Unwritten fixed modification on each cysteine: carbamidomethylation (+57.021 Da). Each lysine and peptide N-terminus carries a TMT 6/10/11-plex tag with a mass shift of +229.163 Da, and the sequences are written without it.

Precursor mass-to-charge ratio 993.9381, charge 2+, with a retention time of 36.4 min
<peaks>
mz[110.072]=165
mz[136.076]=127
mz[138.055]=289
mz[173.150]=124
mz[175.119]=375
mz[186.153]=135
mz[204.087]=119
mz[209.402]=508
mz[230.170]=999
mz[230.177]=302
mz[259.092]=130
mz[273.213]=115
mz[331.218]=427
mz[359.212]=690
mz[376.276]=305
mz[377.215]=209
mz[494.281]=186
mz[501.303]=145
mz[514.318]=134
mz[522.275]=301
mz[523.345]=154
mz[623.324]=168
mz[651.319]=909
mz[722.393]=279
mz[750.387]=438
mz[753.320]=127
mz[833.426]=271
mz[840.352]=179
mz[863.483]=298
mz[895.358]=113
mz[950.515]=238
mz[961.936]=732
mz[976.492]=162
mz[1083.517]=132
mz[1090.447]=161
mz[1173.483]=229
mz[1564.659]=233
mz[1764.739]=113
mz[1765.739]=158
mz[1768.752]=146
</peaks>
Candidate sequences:
- EYEVM[+15.9949]YSSSCETTR	99%
Modified residues: oxidation on M5
Calculated mass: 1985.8549 Da
Bonds covered: 9 of 13
Protein: La-related protein 4 (LARP4, Q71RC2)
Residues: 67-80
Taxon: Homo sapiens
Measured neutral mass: 1985.862 Da
Residues whose order the peaks leave open: Y6-S7, S9-E11
Fragment assignments: imm Y at 136.076 | y1 at 175.119 | cleaved tag at 230.170 | a1 at 331.218 | b1 at 359.212 | y3 at 377.215 | a2 at 494.281 | b2 at 522.275 | a3 at 623.324 | b3 at 651.319 | a4 at 722.393 | b4 at 750.387 | y6 at 753.320 | b5-64 at 833.426 | y7 at 840.352 | precursor-64^2 at 961.936 | b7-64 at 1083.517 | y9 at 1090.447 | y10-64 at 1173.483 | y13-64 at 1564.659

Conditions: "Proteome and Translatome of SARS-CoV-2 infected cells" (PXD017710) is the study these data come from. Derived from Homo sapiens. Recorded for this sample: run type: fraction series; material: cells; fraction: 1. The proteins had been digested by trypsin. The mass spectrometer used was Q Exactive HF, with HCD as the fragmentation method.